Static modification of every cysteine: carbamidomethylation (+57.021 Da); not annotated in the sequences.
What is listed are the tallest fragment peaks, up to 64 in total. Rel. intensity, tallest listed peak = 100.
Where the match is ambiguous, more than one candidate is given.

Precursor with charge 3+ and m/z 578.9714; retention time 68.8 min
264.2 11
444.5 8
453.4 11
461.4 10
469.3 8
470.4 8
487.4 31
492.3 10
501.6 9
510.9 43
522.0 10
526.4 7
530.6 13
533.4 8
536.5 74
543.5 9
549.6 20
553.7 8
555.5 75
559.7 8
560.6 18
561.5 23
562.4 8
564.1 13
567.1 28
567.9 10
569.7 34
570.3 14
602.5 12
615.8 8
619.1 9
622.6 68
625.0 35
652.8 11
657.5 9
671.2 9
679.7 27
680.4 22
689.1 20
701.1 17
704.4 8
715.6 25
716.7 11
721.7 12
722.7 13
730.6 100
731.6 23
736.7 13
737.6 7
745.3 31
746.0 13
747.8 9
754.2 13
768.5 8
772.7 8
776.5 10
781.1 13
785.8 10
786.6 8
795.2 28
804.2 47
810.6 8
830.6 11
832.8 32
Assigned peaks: 453.4 [b8^2], 469.3 [y4-H2O], 487.4 [y4], 492.3 [b5], 510.9 [b9^2], 536.5 [y13^3], 555.5 [y14^3], 602.5 [y5], 622.6 [y10^2], 625.0 [b11^2], 689.1 [b12^2], 715.6 [y6], 716.7 [y6 13C], 730.6 [y12^2], 745.3 [b13^2], 776.5 [b7], 795.2 [b14^2 or y13-H2O^2], 804.2 [y13^2], 832.8 [y14^2]
Interpretation: AGFTDRKEDIDQLVK (99%)
Mods: none
Theoretical neutral mass: 1733.8948 Da
Precursor error: -1.4 ppm
Matched intensity: 54%
Cleavages seen: 11 of 14
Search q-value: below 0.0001
Source protein: Carbamoyl phosphate synthase small chain (carA, P63729)
Residues whose order the peaks leave open: T4-D5, R6-K7, V14-K15

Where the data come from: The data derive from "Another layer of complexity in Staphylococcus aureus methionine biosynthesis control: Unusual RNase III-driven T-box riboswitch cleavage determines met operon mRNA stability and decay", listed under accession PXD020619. The sample originates from Staphylococcus aureus subsp. aureus str. Newman. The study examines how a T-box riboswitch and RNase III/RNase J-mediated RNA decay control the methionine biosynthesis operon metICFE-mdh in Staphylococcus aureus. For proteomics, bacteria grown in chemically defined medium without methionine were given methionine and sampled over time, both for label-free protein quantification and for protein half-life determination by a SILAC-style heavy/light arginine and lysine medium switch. For digestion, trypsin was used. Which fragmentation method? CID. Fragments were measured at unit resolution, so match them within 0.5 m/z.